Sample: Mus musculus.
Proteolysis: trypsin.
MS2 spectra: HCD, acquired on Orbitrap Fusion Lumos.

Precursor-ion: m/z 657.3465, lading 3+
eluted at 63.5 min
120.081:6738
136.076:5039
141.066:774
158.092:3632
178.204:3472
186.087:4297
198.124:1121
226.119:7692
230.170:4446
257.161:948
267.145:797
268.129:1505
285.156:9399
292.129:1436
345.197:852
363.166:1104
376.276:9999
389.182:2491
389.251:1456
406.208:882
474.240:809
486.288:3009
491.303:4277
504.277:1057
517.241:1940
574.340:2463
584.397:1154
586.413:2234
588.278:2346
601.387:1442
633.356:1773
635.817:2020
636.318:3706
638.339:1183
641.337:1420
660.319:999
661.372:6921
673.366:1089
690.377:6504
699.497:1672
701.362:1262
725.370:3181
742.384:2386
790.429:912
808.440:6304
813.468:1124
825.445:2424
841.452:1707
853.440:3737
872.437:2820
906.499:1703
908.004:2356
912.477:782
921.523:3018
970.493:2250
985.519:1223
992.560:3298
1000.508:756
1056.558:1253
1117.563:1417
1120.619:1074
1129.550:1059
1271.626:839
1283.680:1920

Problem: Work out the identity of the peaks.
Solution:
* 376.276 = y1 +K[TMT6plex]
* 491.303 = y2 +D
* 638.339 = y3 +M[Oxidation]
* 725.370 = y4 +S
* 872.437 = y5 +F
* 1056.558 = y7 +AL
* 186.087 = b2 +NA
* 285.156 = b3 +V
* 985.519 = b9
* 574.340 = y3-CH4SO
* 661.372 = y4-CH4SO
* 808.440 = y5-CH4SO
* 921.523 = y6-CH4SO
* 992.560 = y7-CH4SO
* 1120.619 = y8-CH4SO
* 1283.680 = y9-CH4SO
* 267.145 = b3-H2O
* 268.129 = b3-NH3
* 158.092 = a2
* 257.161 = a3
* 363.166 = internal YQA
* 389.182 = internal PQY
* 517.241 = internal PQYQ
* 588.278 = internal PQYQA
* 701.362 = internal PQYQAL
* 120.081 = imm(F)
* 136.076 = imm(Y)
* 230.170 = tag ion

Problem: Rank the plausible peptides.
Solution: NAVIPQYQALFSM[Oxidation]DK[TMT6plex] (confident, 99%)

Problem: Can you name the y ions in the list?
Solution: y1, y2, y3, y4, y5 and y7.

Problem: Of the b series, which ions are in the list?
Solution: b2, b3 and b9.

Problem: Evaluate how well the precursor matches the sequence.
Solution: By calculation the m/z is 657.3467, which means an error of -0.3 ppm.

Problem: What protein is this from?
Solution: ATP-dependent clpX-like chaperone, mitochondrial (Clpx, Q9JHS4), residues 524 to 538.